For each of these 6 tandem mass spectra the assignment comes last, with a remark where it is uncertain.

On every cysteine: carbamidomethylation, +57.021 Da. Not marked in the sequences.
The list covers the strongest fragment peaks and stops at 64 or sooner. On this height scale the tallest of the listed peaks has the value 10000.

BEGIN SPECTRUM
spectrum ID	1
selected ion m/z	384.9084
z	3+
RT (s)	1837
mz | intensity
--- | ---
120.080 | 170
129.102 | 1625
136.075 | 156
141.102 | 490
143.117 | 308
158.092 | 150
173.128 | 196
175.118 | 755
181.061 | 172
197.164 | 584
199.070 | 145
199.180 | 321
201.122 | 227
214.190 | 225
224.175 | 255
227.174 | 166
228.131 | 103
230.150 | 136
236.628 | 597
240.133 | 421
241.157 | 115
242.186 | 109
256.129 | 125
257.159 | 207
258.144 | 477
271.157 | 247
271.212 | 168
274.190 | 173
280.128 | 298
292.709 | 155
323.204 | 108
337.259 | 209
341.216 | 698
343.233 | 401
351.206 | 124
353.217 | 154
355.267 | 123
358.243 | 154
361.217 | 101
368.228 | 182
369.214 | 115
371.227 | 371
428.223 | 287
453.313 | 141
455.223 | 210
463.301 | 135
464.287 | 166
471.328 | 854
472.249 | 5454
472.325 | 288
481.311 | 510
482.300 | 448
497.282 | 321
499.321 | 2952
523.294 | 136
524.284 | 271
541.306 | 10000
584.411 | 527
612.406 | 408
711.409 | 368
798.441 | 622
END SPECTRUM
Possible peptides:
- KILSGIPT(-h2o)SVR [85%]
- anything else [15%]
Assigned peaks: 175.118 = y1+ +R, 274.190 = y2+ +V, 361.217 = y3+ +S, 541.306 = y5+ +PT(-h2o), 271.157 = y5++, 711.409 = y7+ +GI, 798.441 = y8+ +S, 242.186 = b2+ +KI, 355.267 = b3+ +L, 499.321 = b5+ +SG, 612.406 = b6+ +I, 158.092 = y1-NH3+, 257.159 = y2-NH3+, 523.294 = y5-H2O+, 524.284 = y5-NH3+, 224.175 = b2-H2O+, 337.259 = b3-H2O+, 481.311 = b5-H2O+, 482.300 = b5-NH3+, 241.157 = b5-H2O++, 214.190 = a2+, 471.328 = a5+, 584.411 = a6+, 173.128 = LS-CO internal, 199.180 = IL-CO internal, 201.122 = LS internal, 227.174 = IL internal, 240.133 = LSG-H2O internal, 258.144 = LSG internal, 371.227 = ILSG internal

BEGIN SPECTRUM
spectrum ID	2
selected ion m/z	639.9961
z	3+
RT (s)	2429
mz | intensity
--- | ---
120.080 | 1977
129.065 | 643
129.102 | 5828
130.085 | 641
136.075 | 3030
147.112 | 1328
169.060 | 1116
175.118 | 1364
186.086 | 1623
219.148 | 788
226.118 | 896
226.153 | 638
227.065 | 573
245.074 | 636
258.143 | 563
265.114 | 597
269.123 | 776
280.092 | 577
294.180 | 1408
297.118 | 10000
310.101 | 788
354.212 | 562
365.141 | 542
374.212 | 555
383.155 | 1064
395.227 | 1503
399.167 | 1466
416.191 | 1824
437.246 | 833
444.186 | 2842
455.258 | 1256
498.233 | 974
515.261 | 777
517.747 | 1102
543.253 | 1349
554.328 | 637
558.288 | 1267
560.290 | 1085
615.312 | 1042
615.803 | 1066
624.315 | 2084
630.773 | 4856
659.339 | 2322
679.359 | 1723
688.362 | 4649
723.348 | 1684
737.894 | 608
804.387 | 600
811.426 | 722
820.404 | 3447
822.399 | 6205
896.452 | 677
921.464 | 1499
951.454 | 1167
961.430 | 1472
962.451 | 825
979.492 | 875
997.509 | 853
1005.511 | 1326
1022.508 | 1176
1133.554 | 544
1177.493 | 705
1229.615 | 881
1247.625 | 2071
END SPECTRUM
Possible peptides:
- (pyro)-EGQFVKPQTVYTYTFK [75%]
- anything else [25%]
Assigned peaks: 147.112 = y1+ +K, 294.180 = y2+ +F, 395.227 = y3+ +T, 558.288 = y4+ +Y, 659.339 = y5+ +T, 822.399 = y6+ +Y, 921.464 = y7+ +V, 1022.508 = y8+ +T, 1247.625 = y10+ +PQ, 624.315 = y10++, 688.362 = y11++ +K, 737.894 = y12++ +V, 811.426 = y13++ +F, 169.060 = b2+ +(pyro)-EG, 297.118 = b3+ +Q, 444.186 = b4+ +F, 543.253 = b5+ +V, 896.452 = b8+ +KPQ, 997.509 = b9+ +T, 129.102 = y1-H2O+, 130.085 = y1-NH3+, 804.387 = y6-H2O+, 1133.554 = y9-NH3+, 1229.615 = y10-H2O+, 615.312 = y10-H2O++, 615.803 = y10-NH3++, 679.359 = y11-H2O++, 280.092 = b3-NH3+, 979.492 = b9-H2O+, 269.123 = a3+, 416.191 = a4+, 515.261 = a5+, 186.086 = GQ internal, 226.118 = PQ internal, 226.153 = KP internal, 265.114 = YT internal, 354.212 = KPQ internal, 455.258 = KPQT internal, 120.080 = immonium F, 136.075 = immonium Y

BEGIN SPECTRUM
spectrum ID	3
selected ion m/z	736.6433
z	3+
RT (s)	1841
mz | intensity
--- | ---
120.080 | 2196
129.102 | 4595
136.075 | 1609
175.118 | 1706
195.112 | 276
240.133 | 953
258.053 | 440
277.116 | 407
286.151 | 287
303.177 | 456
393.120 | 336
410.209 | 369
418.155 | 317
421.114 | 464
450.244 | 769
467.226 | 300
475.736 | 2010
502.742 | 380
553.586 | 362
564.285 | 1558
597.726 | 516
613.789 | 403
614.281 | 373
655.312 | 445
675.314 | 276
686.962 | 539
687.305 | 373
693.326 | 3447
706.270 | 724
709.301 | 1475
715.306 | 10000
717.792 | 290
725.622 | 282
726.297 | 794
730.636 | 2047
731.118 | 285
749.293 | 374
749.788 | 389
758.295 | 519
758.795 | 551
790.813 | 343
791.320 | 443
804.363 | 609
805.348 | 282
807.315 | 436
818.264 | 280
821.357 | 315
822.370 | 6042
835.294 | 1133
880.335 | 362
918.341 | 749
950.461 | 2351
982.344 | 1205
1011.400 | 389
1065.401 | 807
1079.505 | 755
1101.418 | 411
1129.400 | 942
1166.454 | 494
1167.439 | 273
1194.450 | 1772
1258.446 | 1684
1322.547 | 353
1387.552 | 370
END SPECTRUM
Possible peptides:
- CN(-nh3)YEREM(ox)FEKEENFQR [70%]
- anything else [30%]
Assigned peaks: 175.118 = y1+ +R, 303.177 = y2+ +Q, 450.244 = y3+ +F, 564.285 = y4+ +N, 693.326 = y5+ +E, 822.370 = y6+ +E, 950.461 = y7+ +K, 475.736 = y7++, 1079.505 = y8+ +E, 613.789 = y9++ +F, 687.305 = y10++ +M(ox), 258.053 = b2+ +CN(-nh3), 421.114 = b3+ +Y, 835.294 = b6+ +ERE, 418.155 = b6++, 982.344 = b7+ +M(ox), 1129.400 = b8+ +F, 1258.446 = b9+ +E, 758.295 = b11++ +KE, 286.151 = y2-NH3+, 675.314 = y5-H2O+, 804.363 = y6-H2O+, 805.348 = y6-NH3+, 467.226 = y7-NH3++, 655.312 = y10-CH4SO++, 821.357 = y12-NH3++, 818.264 = b6-NH3+, 918.341 = b7-CH4SO+, 1065.401 = b8-CH4SO+, 1194.450 = b9-CH4SO+, 1322.547 = b10-CH4SO+, 749.293 = b11-H2O++, 749.788 = b11-NH3++, 393.120 = a3+, 715.306 = precursor-CH4SO+++, 730.636 = precursor-H2O+++, 277.116 = FE internal, 120.080 = immonium F, 136.075 = immonium Y, 758.795 = b11++ iso1

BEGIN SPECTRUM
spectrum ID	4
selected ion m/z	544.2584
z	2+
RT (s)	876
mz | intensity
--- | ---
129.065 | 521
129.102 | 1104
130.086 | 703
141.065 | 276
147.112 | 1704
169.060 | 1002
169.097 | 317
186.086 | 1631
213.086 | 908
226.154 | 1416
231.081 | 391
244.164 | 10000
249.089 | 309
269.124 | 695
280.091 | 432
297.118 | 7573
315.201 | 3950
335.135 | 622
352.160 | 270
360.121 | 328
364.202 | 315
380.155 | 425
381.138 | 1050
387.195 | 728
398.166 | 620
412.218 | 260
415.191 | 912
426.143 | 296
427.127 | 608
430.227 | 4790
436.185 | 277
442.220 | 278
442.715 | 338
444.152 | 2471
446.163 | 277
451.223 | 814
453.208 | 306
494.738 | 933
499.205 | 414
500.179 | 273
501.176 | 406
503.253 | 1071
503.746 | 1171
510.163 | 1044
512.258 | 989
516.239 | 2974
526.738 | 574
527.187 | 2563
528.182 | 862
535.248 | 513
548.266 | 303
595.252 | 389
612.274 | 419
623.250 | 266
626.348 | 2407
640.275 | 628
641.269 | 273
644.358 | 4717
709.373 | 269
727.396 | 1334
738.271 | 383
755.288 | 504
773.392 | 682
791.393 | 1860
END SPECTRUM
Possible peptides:
- (pyro)-EGQM(ox)TIDAPK [75%]
- anything else [25%]
Assigned peaks: 147.112 = y1+ +K, 244.164 = y2+ +P, 315.201 = y3+ +A, 430.227 = y4+ +D, 644.358 = y6+ +TI, 791.393 = y7+ +M(ox), 169.060 = b2+ +(pyro)-EG, 297.118 = b3+ +Q, 444.152 = b4+ +M(ox), 129.102 = y1-H2O+, 130.086 = y1-NH3+, 226.154 = y2-H2O+, 412.218 = y4-H2O+, 626.348 = y6-H2O+, 727.396 = y7-CH4SO+, 387.195 = y7-H2O++, 451.223 = y8-H2O++, 280.091 = b3-NH3+, 380.155 = b4-CH4SO+, 426.143 = b4-H2O+, 427.127 = b4-NH3+, 527.187 = b5-H2O+, 640.275 = b6-H2O+, 141.065 = a2+, 269.124 = a3+, 512.258 = precursor-CH4SO++, 535.248 = precursor-H2O++, 169.097 = AP internal, 186.086 = GQ internal, 231.081 = M(ox)T-H2O internal, 249.089 = M(ox)T internal

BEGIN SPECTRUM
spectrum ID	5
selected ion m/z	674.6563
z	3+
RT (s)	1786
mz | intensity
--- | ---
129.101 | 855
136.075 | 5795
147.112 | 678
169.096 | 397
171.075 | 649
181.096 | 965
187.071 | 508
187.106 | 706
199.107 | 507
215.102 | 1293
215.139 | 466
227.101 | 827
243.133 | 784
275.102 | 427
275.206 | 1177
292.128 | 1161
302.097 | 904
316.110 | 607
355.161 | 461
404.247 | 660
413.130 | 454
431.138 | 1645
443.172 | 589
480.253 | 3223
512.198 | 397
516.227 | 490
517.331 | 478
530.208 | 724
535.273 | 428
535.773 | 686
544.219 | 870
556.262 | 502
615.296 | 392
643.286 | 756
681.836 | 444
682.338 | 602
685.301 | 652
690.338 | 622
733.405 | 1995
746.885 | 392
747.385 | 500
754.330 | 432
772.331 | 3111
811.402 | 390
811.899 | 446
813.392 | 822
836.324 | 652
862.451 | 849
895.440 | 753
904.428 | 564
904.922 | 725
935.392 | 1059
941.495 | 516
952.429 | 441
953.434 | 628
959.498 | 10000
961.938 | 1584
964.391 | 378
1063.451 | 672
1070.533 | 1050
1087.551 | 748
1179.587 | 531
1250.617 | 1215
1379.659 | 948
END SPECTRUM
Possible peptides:
- VN(deam)GEEIEYQPESEIEKK [99%]
Assigned peaks: 147.112 = y1+ +K, 275.206 = y2+ +K, 404.247 = y3+ +E, 517.331 = y4+ +I, 733.405 = y6+ +SE, 862.451 = y7+ +E, 959.498 = y8+ +P, 480.253 = y8++, 1087.551 = y9+ +Q, 1250.617 = y10+ +Y, 1379.659 = y11+ +E, 690.338 = y11++, 811.402 = y13++ +EI, 904.428 = y15++ +GE, 961.938 = y16++ +N(deam), 215.102 = b2+ +VN(deam), 530.208 = b5+ +GEE, 643.286 = b6+ +I, 772.331 = b7+ +E, 935.392 = b8+ +Y, 1063.451 = b9+ +Q, 129.101 = y1-H2O+, 941.495 = y8-H2O+, 1070.533 = y9-NH3+, 535.273 = y9-H2O++, 535.773 = y9-NH3++, 953.434 = y16-NH3++, 512.198 = b5-H2O+, 187.106 = a2+, 615.296 = a6+, 187.071 = GE internal, 199.107 = PE-CO internal, 215.139 = EI-CO internal, 227.101 = PE internal, 243.133 = EI internal, 292.128 = YQ internal, 302.097 = N(deam)GE internal, 316.110 = GEE internal, 355.161 = QPE internal, 431.138 = N(deam)GEE internal, 443.172 = PESE internal, 685.301 = PESEIE internal, 136.075 = immonium Y, 811.899 = y13++ iso1, 904.922 = y15++ iso1

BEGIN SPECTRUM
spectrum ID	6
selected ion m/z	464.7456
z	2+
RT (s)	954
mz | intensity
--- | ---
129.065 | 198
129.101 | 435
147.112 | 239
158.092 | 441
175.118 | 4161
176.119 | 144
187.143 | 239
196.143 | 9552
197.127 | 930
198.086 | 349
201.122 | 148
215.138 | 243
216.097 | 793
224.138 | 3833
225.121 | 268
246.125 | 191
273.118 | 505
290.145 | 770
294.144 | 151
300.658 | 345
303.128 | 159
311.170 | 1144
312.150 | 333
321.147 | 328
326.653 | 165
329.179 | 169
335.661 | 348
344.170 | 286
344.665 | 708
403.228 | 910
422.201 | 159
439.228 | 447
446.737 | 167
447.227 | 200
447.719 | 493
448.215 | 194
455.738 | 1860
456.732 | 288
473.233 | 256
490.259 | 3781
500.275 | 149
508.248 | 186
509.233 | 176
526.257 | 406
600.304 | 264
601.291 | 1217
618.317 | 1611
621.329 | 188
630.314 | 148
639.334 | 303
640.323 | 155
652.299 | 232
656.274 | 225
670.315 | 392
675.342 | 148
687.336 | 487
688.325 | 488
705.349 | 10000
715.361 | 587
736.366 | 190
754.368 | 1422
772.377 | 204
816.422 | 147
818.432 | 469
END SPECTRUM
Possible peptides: no confident match

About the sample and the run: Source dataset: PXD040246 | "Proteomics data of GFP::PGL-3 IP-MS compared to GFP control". Sample: Caenorhabditis elegans. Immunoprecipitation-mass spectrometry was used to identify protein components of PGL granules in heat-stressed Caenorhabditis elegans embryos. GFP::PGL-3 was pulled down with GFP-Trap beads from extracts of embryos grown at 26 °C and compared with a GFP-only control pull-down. Protein digestion was performed with trypsin. How were the spectra acquired? On Orbitrap Exploris 480, using HCD.